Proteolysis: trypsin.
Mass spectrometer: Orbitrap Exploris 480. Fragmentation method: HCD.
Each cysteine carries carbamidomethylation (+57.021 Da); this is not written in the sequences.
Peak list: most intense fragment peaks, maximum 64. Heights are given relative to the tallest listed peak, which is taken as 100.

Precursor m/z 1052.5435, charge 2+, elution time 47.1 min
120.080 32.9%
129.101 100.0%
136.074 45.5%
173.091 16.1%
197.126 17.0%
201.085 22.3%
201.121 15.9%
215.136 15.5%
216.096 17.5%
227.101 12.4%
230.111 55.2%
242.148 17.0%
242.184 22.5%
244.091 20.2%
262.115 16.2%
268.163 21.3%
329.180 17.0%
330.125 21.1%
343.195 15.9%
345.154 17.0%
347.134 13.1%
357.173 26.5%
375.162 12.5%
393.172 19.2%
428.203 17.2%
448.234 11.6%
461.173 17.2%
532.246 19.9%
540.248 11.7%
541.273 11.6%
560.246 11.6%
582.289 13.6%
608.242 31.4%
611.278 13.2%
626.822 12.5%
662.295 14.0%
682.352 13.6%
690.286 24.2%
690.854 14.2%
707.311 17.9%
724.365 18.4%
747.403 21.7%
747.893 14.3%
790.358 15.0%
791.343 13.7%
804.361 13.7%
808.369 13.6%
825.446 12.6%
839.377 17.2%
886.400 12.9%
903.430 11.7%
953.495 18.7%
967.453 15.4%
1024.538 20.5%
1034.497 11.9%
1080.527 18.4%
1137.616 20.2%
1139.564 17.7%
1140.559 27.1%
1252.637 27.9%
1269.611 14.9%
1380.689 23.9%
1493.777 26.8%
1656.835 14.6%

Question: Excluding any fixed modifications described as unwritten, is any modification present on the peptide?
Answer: None to report.

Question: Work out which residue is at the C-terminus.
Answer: Serine (S).

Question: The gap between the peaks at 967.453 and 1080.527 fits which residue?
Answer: The step is 113.074; leucine or isoleucine (L/I) has residue mass 113.084 and matches it.

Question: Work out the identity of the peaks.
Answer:
448.234 → y4+
967.453 → y8+
1080.527 → y9+ +L
173.091 → b2+ +AT
825.446 → b8+
953.495 → b9+ +Q
1024.538 → b10+ +A
1137.616 → b11+ +L
1252.637 → b12+ +D
626.822 → b12++
1380.689 → b13+ +Q
690.854 → b13++
1493.777 → b14+ +L
747.403 → b14++
1656.835 → b15+ +Y
201.121 → y2-H2O+
329.180 → y3-H2O+
268.163 → b3-H2O+
682.352 → b13-NH3++
343.195 → internal TQL
357.173 → internal LDQ
375.162 → internal YTQ-H2O
393.172 → internal YTQ
136.074 → immonium Y

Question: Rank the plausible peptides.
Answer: ATLKPEGQQALDQLYTQLS
Certainty: 0.99
Close rivals: -

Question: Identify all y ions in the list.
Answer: y4, y8 and y9.

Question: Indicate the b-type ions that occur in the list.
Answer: b2, b8, b9, b10, b11, b12, b13, b14 and b15.

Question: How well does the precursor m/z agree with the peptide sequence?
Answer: Using the theoretical m/z of 1052.5497, one obtains an error of -5.9 ppm.

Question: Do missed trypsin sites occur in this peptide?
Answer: Zero missed sites.